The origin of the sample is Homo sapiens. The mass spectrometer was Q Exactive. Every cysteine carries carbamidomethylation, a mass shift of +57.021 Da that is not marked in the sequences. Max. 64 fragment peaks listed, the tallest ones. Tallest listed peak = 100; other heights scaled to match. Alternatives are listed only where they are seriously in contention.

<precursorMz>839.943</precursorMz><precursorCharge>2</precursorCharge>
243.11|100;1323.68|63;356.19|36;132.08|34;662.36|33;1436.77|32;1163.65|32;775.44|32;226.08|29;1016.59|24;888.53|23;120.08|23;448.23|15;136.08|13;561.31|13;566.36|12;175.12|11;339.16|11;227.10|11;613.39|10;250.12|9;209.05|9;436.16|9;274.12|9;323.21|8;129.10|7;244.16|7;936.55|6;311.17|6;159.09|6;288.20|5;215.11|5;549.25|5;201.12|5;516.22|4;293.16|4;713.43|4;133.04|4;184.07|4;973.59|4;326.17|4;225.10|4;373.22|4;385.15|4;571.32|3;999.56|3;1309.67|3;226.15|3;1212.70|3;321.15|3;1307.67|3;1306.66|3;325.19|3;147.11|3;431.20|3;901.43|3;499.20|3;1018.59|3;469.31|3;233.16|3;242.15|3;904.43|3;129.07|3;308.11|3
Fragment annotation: Imm-F at 120.08 | Imm-C(cam) at 133.04 | y(1)+ at 175.12 | a(2)+ at 215.11 | b(2)-H2O+ at 225.10 | b(2)-NH3+ at 226.08 | internal QI at 242.15 | b(2)+ at 243.11 | internal IC at 274.12 | y(2)+ at 288.20 | internal CF at 308.11 | b(3)-NH3+ at 339.16 | b(3)+ at 356.19 | y(3)-NH3+ at 431.20 | internal CFQ at 436.16 | y(3)+ at 448.23 | b(4)-NH3+ at 499.20 | b(4)+ at 516.22 | internal QICF at 549.25 | y(4)+ at 561.31 | y(5)+ at 662.36 | y(6)+ at 775.44 | y(7)+ at 888.53 | b(7)+ at 904.43 | y(8)-NH3+ at 999.56 | y(8)+ at 1016.59 | y(9)+ at 1163.65 | y(10)-NH3+ at 1306.66 | y(10)-NH3+ iso1 at 1307.67 | y(10)+ at 1323.68 | y(11)+ at 1436.77
Potential peptides:
* NQICFQLLTLCLR, 99%
Mods: only the fixed ones; Share of listed intensity explained: 72%; Precursor neutral mass: 1677.871 Da; Order not fixed by the main ion series: N1-Q2